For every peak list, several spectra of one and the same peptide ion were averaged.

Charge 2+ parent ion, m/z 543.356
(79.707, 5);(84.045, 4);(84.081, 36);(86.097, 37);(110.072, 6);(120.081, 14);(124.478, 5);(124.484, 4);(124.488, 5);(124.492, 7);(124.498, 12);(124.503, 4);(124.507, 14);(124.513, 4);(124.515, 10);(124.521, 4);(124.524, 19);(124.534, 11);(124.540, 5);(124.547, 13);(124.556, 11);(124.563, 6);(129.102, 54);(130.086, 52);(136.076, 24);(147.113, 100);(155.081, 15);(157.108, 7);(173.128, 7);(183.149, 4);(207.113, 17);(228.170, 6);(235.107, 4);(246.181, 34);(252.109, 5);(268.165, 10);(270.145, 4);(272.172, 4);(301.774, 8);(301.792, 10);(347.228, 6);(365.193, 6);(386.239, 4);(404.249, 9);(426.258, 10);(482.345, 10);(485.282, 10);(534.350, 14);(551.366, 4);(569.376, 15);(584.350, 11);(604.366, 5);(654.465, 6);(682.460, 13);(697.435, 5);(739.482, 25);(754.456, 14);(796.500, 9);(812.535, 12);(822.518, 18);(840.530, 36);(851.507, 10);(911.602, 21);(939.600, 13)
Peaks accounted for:
147.113 y(1) +K
246.181 y(2) +V
347.228 y(3) +T
404.249 y(4) +G
604.366 y(6) +SL
482.345 b(4)
569.376 b(5) +S
682.460 b(6) +L
739.482 b(7) +G
840.530 b(8) +T
939.600 b(9) +V
129.102 y(1)-H2O
130.086 y(1)-NH3
228.170 y(2)-H2O
386.239 y(4)-H2O
551.366 b(5)-H2O
822.518 b(8)-H2O
654.465 a(6)
812.535 a(8)
911.602 a(9)
534.350 precursor-H2O++
84.081 Imm-K-NH3
86.097 Imm-L/I
Putative IDs:
* RLLVSLGTVK, probability 99%
Chemical formula: C49H92N14O13; Theoretical neutral mass: 1084.6968 Da; Matched intensity: 60%; Backbone bonds with an ion: 6 of 9

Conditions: The specimen is from Escherichia coli. The fragments were produced by HCD.